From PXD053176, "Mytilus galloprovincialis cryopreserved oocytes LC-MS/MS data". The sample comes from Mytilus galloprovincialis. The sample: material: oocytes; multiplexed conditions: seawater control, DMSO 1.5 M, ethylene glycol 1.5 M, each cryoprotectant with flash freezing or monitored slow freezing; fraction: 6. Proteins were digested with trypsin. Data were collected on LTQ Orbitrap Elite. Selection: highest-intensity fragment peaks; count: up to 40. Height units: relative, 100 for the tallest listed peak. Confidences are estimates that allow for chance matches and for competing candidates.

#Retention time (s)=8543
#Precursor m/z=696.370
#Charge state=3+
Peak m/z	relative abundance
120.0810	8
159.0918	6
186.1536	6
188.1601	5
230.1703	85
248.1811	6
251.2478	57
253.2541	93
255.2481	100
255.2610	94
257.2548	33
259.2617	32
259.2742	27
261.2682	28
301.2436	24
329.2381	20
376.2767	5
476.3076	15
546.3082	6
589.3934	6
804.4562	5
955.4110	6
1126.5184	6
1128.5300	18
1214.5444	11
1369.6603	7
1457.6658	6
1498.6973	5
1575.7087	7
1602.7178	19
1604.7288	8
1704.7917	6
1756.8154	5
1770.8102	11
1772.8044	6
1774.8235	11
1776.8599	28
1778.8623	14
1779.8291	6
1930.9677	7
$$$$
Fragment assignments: [(120.0810, "F immonium"), (159.0918, "W immonium"), (230.1703, "cleaved tag"), (301.2436, "a1"), (329.2381, "b1"), (376.2767, "y1"), (476.3076, "b2"), (589.3934, "b3"), (804.4562, "y4"), (1369.6603, "y10"), (1498.6973, "y11")]
Plausible peptides:
1. [+229.1629]-VFIESGNLGDQWNK[+229.1629] + a sodium ion in place of a proton (+21.982 Da) (site open)	40%
2. other	60%
Measured neutral mass: 2086.088 Da